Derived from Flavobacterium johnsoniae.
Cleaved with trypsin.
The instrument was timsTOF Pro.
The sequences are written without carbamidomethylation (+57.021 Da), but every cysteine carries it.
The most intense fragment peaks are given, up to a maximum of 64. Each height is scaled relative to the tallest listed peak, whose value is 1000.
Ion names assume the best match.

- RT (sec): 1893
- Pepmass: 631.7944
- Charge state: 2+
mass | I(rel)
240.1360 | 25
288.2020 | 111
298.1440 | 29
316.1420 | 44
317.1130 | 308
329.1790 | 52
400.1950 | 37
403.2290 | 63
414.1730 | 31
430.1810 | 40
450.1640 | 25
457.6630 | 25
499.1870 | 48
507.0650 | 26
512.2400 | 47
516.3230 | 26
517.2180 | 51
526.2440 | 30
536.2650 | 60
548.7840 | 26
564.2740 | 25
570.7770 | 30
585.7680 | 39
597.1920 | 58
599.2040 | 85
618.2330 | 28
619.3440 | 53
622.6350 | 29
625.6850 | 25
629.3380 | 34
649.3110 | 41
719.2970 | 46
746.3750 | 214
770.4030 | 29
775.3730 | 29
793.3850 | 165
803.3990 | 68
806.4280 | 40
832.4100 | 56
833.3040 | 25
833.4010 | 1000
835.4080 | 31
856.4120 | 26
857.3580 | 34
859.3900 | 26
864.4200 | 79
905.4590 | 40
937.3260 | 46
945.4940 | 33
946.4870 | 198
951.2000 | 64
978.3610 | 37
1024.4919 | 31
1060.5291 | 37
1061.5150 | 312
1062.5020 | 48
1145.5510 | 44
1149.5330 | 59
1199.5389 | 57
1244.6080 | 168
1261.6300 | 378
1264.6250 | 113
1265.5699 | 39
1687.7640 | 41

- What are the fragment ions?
  y7 at 833.4010, y9 at 1061.5150, b3 at 317.1130, y6 at 746.3750, y8 at 946.4870, y2 at 288.2020, y3 at 403.2290, b5 at 517.2180, y4 at 516.3230

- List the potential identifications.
  NSDISDN(deam)LDLR
ID confidence: 0.95

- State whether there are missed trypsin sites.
  None were missed.